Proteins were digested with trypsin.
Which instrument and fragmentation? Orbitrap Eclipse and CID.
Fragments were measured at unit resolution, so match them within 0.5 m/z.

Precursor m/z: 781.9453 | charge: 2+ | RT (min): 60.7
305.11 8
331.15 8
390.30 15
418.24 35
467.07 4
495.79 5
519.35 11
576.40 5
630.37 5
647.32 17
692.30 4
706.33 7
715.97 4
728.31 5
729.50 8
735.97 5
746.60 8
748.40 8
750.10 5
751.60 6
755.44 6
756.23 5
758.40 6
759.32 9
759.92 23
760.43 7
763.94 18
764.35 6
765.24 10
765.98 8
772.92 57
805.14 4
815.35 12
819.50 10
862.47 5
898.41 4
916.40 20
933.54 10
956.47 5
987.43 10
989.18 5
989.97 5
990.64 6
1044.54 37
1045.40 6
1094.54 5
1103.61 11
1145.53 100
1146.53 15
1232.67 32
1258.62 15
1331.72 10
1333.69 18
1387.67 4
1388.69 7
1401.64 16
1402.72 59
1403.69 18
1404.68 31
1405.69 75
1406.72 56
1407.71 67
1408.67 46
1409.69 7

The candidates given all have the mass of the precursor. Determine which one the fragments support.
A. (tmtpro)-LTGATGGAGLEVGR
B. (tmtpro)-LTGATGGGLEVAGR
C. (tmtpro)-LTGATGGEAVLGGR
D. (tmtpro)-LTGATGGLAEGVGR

A. Matched b and y ion counts: 21 for A, 15 for B, 15 for C and 17 for D.

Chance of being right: 0.99
Peak assignments: {"y13": 1145.53, "precursor-H2O 2+": 772.92, "y12": 1044.54, "b1": 418.24, "b11": 1232.67, "y10": 916.40, "b4": 647.32, "y13 M+1": 1146.53, "a1": 390.30, "y9": 815.35, "b2": 519.35, "b10": 1103.61, "y11": 987.43, "b12": 1331.72, "b8": 933.54, "b5": 748.40, "y3": 331.15, "b13": 1388.69, "y12 M+1": 1045.40, "y8": 758.40, "b9": 990.64, "b7": 862.47, "b3": 576.40, "y6": 630.37, "y10-H2O": 898.41}